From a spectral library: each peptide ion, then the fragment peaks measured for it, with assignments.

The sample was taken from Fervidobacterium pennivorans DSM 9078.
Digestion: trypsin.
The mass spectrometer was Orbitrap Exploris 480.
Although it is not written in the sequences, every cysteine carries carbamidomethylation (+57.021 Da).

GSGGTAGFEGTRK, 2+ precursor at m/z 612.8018
(129.102, 25) = y1-18
(139.050, 5)
(145.061, 11) = b2
(147.113, 7) = y1
(158.092, 5)
(173.092, 4) = internal TA
(173.129, 5)
(175.119, 26)
(184.071, 13) = b3-18
(197.166, 5)
(198.088, 8) = internal GGT-18
(216.098, 9) = internal GGT
(226.534, 13)
(226.569, 15)
(240.135, 4)
(246.156, 6)
(259.103, 10) = b4
(269.125, 5)
(285.120, 6)
(314.148, 4)
(315.129, 4)
(324.132, 7)
(342.141, 18) = b5-18
(349.190, 5)
(360.152, 5) = b5
(368.157, 5)
(371.230, 6)
(385.184, 4)
(385.258, 8)
(395.166, 9)
(397.715, 6) = y7^2
(413.177, 16) = b6-18
(433.229, 11) = y8^2
(461.282, 25) = y4
(470.202, 4) = b7-18
(474.750, 4) = y9-18^2
(481.319, 5)
(483.751, 10) = y9^2
(485.248, 16)
(503.259, 5) = y10-18^2
(512.259, 9) = y10^2
(531.769, 10) = y11-18^2
(540.295, 7)
(540.774, 20) = y11^2
(549.298, 5)
(575.290, 5) = y12-18^2
(584.294, 7) = y12^2
(584.418, 4)
(590.328, 23) = y5
(594.402, 14)
(594.797, 6)
(595.284, 15)
(596.313, 9)
(603.798, 20) = parent-18^2
(666.320, 11)
(737.393, 29) = y6
(777.400, 7) = y7-17
(794.414, 100) = y7
(865.452, 69) = y8
(867.468, 6)
(966.503, 15) = y9
(967.518, 7)
(1023.519, 10) = y10
(1080.551, 12) = y11
How sure: 99%

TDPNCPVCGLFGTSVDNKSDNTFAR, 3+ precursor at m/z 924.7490
(120.080, 7) = F immonium
(129.102, 9)
(169.133, 5)
(175.119, 8) = y1
(184.108, 5)
(189.086, 4) = a2
(197.128, 4)
(212.103, 29)
(226.553, 20)
(229.131, 6) = y2-17
(284.159, 4)
(302.098, 13)
(331.142, 4) = internal CGL
(344.140, 11)
(357.158, 9) = internal CPV
(372.133, 24) = internal PNC
(387.185, 4)
(414.181, 4) = internal PVCG
(415.181, 10)
(526.759, 4) = y9^2
(527.261, 5) = internal PVCGL
(567.242, 4)
(568.240, 7)
(585.249, 5)
(588.204, 8) = b5
(603.258, 4)
(608.317, 9) = y5
(674.331, 5) = internal PVCGLF
(680.323, 4)
(681.325, 4)
(691.352, 38)
(698.331, 5)
(723.335, 4) = y6
(756.359, 7) = y14^2
(782.695, 6)
(810.370, 15) = y7
(829.890, 7) = y15^2
(852.727, 8) = y23^3
(898.394, 4)
(906.434, 8) = y17-17^2
(914.940, 11) = y17^2
(926.523, 5)
(938.451, 5) = y8
(986.447, 4) = y18-17^2
(994.960, 18) = y18^2
(1035.489, 4) = y9-17
(1044.479, 4) = y19^2
(1052.508, 11) = y9
(1053.526, 6)
(1084.014, 4) = y20-18^2
(1084.507, 7) = y20-17^2
(1093.027, 38) = y20^2
(1131.541, 64)
(1132.543, 100)
(1167.535, 11) = y10
(1173.040, 8) = y21^2
(1245.633, 7)
(1266.600, 4) = y11
(1346.675, 7)
(1347.657, 4)
(1353.637, 7) = y12
(1433.711, 6)
(1511.722, 11) = y14
(1658.769, 8) = y15
How sure: 99%

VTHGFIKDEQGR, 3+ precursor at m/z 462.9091
(120.081, 12) = F immonium
(128.107, 8)
(129.102, 91)
(130.087, 10)
(136.076, 6)
(142.032, 19)
(147.113, 19)
(155.118, 6)
(160.043, 28)
(167.093, 5)
(171.149, 5)
(173.129, 12) = a2
(175.119, 13) = y1
(177.101, 5)
(178.053, 100)
(183.114, 7) = b2-18
(183.149, 14)
(187.144, 14)
(192.014, 7)
(195.088, 16)
(199.145, 5)
(200.139, 4)
(201.123, 5) = b2
(205.097, 4)
(210.025, 6)
(211.144, 5)
(215.138, 6)
(218.150, 7)
(226.552, 8)
(232.141, 6) = y2
(233.041, 7)
(239.114, 11)
(251.052, 13)
(265.086, 7)
(275.208, 5)
(283.024, 6)
(342.153, 7) = internal HGF
(360.199, 9) = y3
(366.685, 5) = y6^2
(391.871, 5)
(395.209, 4)
(396.204, 24) = y10^3
(429.885, 9) = y11^3
(434.302, 6)
(443.205, 3) = internal THGF
(444.275, 14)
(455.241, 5) = internal HGFI
(471.330, 6)
(489.240, 16) = y4
(525.272, 18) = y9^2
(538.779, 9)
(542.273, 5) = b5
(578.799, 3)
(586.333, 16)
(587.312, 22)
(593.802, 14) = y10^2
(604.268, 36) = y5
(643.855, 3)
(644.332, 7)
(732.363, 18) = y6
(754.421, 4)
(845.451, 8) = y7
(992.518, 5) = y8
(1049.537, 13) = y9
How sure: 99%